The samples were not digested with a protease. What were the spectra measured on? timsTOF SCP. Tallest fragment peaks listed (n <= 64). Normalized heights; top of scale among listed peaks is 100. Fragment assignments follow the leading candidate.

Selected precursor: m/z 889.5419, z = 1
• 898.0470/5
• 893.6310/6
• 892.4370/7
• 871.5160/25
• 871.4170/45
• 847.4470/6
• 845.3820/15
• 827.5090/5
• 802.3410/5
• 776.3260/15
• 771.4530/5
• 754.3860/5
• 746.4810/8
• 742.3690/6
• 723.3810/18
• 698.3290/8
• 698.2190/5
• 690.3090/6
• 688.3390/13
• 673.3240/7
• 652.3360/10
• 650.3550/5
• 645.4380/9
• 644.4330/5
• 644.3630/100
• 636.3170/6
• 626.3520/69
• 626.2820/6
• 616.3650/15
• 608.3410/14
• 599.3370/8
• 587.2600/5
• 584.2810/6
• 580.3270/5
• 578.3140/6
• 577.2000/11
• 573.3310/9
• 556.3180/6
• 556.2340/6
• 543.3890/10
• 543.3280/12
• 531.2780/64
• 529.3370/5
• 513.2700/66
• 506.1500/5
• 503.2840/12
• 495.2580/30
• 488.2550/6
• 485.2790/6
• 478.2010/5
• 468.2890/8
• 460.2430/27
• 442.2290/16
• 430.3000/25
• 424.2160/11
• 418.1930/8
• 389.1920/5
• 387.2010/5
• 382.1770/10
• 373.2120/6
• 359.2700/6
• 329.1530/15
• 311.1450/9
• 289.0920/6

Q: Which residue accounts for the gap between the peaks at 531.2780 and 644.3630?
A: The step is 113.0850; leucine or isoleucine (L/I) has residue mass 113.0841 and matches it.

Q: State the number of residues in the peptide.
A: 9 residues long.

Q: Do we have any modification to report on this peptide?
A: No, none to report.

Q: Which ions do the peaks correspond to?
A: 359.2700 [y3]; 430.3000 [y4]; 543.3890 [y5]; 644.4330 [y6]; 460.2430 [b5]; 531.2780 [b6]; 644.3630 [b7]; 329.1530 [b4-H2O]; 442.2290 [b5-H2O]; 513.2700 [b6-H2O]; 626.3520 [b7-H2O]; 503.2840 [a6]; 616.3650 [a7]; 871.5160 [p-H2O]; 373.2120 [int(GTTI)]

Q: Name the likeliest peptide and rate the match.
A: SGTTIALKV
Estimated probability: 0.99

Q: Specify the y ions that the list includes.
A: y3, y4, y5 and y6.